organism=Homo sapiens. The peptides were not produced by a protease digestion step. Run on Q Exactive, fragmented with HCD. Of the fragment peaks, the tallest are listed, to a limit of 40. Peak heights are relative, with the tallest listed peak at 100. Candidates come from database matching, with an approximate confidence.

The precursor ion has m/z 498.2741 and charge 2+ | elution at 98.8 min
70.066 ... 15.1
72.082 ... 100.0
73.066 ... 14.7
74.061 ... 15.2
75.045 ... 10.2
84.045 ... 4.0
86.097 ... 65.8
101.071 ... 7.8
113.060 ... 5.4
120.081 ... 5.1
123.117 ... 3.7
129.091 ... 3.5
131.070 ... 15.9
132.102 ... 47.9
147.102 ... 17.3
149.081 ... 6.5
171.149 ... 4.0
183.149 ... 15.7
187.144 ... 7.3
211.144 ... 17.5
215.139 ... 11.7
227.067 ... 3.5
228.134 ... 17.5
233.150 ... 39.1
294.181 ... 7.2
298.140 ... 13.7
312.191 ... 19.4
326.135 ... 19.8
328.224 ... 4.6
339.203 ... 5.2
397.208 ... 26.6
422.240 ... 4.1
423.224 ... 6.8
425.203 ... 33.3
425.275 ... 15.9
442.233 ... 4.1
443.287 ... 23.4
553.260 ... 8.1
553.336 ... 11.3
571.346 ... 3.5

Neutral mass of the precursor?
The value is 994.534 Da, the product of (m/z − 1.00728) and 2.

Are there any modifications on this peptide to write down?
Yes. Mods: cyclisation to pyroglutamate on the N-terminus.

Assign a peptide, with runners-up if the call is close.
(-17.03)-QDVVQPLTL
Match confidence: firm, 99%
Runners-up: none close

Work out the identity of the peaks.
72.08 immonium V, 86.10 immonium L/I, 132.10 y1+, 233.15 y2+, 425.20 b4+, 397.21 a4+, 443.29 y4+, 326.14 b3+, 312.19 int PLT, 211.14 int PL, 228.13 int VQ, 425.28 y4-H2O+, 183.15 int PL-CO, 74.06 immonium T, 70.07 immonium P, 298.14 a3+, 215.14 y2-H2O+, 553.34 y5-H2O+, 553.26 b5+, 101.07 immonium Q, 294.18 int PLT-H2O, 339.20 int QPL, 328.22 y3-H2O+, 442.23 int DVVQ, 84.05 a1+, 571.35 y5+, 227.07 b2+

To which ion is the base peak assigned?
That's immonium V at m/z 72.082, in other words the immonium ion of valine.

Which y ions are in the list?
y1, y2, y4 and y5.

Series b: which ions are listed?
b2, b3, b4 and b5.